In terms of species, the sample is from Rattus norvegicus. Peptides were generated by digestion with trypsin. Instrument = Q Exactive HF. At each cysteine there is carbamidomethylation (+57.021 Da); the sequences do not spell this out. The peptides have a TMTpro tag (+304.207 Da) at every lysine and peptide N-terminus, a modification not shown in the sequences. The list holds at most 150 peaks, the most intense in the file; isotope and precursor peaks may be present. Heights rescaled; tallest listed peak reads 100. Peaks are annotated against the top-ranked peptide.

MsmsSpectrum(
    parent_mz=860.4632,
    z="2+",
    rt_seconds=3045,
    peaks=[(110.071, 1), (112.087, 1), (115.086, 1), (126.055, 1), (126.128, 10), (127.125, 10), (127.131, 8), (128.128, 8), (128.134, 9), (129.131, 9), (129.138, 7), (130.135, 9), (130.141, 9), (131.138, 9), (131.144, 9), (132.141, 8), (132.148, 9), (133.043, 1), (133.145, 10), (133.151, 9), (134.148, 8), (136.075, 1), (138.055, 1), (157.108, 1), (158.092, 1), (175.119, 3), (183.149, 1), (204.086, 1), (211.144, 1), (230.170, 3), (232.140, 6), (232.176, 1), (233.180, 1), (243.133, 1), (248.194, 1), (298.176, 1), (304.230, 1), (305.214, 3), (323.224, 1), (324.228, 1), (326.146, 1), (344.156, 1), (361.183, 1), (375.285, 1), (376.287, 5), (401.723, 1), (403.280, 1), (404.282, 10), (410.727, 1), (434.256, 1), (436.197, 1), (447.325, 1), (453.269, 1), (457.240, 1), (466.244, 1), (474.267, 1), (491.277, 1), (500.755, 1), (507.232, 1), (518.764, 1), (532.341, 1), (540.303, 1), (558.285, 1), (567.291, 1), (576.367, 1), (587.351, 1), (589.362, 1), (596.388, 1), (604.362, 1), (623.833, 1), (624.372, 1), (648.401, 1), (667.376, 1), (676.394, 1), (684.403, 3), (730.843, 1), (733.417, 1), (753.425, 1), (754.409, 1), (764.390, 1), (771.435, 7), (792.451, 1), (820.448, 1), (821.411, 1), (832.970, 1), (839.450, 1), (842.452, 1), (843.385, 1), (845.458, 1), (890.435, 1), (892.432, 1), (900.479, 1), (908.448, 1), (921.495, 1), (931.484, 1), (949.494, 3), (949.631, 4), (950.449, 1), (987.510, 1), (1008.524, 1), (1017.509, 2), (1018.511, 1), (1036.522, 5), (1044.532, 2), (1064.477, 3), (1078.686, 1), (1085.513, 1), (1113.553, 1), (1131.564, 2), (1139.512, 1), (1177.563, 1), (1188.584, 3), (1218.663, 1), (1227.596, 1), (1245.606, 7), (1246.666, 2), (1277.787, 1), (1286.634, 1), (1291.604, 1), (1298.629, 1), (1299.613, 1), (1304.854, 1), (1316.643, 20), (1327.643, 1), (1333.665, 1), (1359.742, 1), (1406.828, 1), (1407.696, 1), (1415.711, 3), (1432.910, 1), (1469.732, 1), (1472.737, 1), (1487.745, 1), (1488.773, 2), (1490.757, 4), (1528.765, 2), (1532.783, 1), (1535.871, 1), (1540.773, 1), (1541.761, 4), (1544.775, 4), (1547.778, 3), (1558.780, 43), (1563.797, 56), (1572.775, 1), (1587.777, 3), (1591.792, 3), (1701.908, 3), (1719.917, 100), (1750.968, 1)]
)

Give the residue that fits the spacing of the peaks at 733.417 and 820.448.
Spacing 87.031 -> serine (S), residue mass 87.032.

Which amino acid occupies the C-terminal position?
Arginine, i.e. R.

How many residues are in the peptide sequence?
Length: 15 residues.

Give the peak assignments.
175.119 y1 +R, 232.140 y2 +G, 361.183 y3 +E, 474.267 y4 +L, 587.351 y5 +L, 684.403 y6 +P, 771.435 y7 +S, 900.479 y8 +E, 987.510 y9 +S, 1044.532 y10 +G, 1131.564 y11 +S, 1188.584 y12 +G, 1245.606 y13 +G, 1316.643 y14 +A, 404.282 b1 +V, 532.341 b3 +AG, 589.362 b4 +G, 676.394 b5 +S, 733.417 b6 +G, 820.448 b7 +S, 949.494 b8 +E, 1036.522 b9 +S, 1246.666 b11 +PL, 1359.742 b12 +L, 1488.773 b13 +E, 157.108 y1-H2O, 158.092 y1-NH3, 344.156 y3-NH3, 457.240 y4-NH3, 667.376 y6-NH3, 753.425 y7-H2O, 754.409 y7-NH3, 1113.553 y11-H2O, 1227.596 y13-H2O, 1298.629 y14-H2O, 1299.613 y14-NH3, 931.484 b8-H2O, 376.287 a1, 447.325 a2, 648.401 a5, 792.451 a7, 921.495 a8, 1008.524 a9, 1218.663 a11, 1719.917 parent, 298.176 internal-SPL, 324.228 internal-PLL, 453.269 internal-PLLE, 112.087 immonium R-NH3, 305.214 whole tag, 126.128 reporter ion, 127.125 reporter ion, 127.131 reporter ion, 128.128 reporter ion, 128.134 reporter ion, 129.131 reporter ion, 129.138 reporter ion, 130.135 reporter ion, 130.141 reporter ion, 131.138 reporter ion, 131.144 reporter ion, 132.141 reporter ion, 132.148 reporter ion, 133.145 reporter ion, 133.151 reporter ion, 134.148 reporter ion

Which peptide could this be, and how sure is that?
VAGGSGSESPLLEGR [0.99]

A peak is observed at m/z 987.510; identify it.
m/z 987.510 is due to y9, that is, the last 9 residues (SESPLLEGR), charge 1+.

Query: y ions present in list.
y1, y2, y3, y4, y5, y6, y7, y8, y9, y10, y11, y12, y13 and y14.

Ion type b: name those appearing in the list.
b1, b3, b4, b5, b6, b7, b8, b9, b11, b12 and b13.

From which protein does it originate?
Phosphatidylserine synthase 2 (Ptdss2, B2GV22), residues 8 to 22 (not unique: other genes encoding it, 1).